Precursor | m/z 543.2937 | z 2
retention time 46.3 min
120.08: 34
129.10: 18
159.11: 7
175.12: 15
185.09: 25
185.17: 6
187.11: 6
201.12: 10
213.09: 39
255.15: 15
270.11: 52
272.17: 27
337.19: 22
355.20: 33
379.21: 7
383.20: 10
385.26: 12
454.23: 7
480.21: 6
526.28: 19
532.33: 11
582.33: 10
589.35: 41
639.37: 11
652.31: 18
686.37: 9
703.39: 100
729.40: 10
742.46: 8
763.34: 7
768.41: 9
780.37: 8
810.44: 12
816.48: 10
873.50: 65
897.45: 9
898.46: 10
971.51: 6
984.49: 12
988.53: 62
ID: PDGINGFLPR (confidence 50%); else PDGINGFIPR (confidence 50%)
Mass alone cannot separate the I and L versions.
Measured neutral mass: 1084.573 Da
Matched peaks for the first candidate: 175.12 (y1 +R), 272.17 (y2 +P), 385.26 (y3 +L), 532.33 (y4 +F), 589.35 (y5 +G), 703.39 (y6 +N), 816.48 (y7 +I), 873.50 (y8 +G), 988.53 (y9 +D), 213.09 (b2 +PD), 270.11 (b3 +G), 383.20 (b4 +I), 255.15 (y2-17), 686.37 (y6-17), 971.51 (y9-17), 480.21 (b5-17), 185.09 (a2), 355.20 (a4), 120.08 (F immonium)

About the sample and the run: The sample analysed here came from Homo sapiens. How were the ions fragmented? By HCD.